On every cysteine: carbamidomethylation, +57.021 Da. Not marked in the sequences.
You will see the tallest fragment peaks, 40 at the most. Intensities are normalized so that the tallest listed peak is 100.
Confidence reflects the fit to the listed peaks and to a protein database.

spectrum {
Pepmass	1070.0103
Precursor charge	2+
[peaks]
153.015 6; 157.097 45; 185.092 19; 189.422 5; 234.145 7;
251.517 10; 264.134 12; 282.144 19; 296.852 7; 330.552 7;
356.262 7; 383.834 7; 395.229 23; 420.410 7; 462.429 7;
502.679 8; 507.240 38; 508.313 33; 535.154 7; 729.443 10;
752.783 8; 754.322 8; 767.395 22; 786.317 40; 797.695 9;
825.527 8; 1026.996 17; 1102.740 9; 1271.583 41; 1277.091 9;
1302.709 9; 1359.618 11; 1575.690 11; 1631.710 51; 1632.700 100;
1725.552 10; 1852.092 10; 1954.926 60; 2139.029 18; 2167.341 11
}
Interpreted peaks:
157.097: a2
185.092: b2
234.145: y2
264.134: b3-H2O
282.144: b3
395.229: b4
507.240: y5
508.313: b5
767.395: y7
1271.583: y11
1631.710: y15
1954.926: y18
Proposed peptides:
1. SPPLLGSESPYEDFLSADSK - 90%
Mods: none; Monoisotopic mass: 2138.0055 Da; Precursor error: +0.2 ppm; Share of listed intensity explained: 50%; Cleavages seen: 8 of 19; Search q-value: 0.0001; Protein: Microtubule-associated protein 1B (Map1b, P14873); Location: 1395-1414

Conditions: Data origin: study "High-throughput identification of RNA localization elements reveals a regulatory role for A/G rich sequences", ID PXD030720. The material is from Mus musculus. Experimental condition: material: RNA pull-down eluate from differentiated neuronal cell lysate; extract: desthiobiotinylated RNA affinity purification. Cleavage enzyme: trypsin. Data acquired on Q Exactive HF. The software merged each recognised isotope cluster into one peak at charge 1.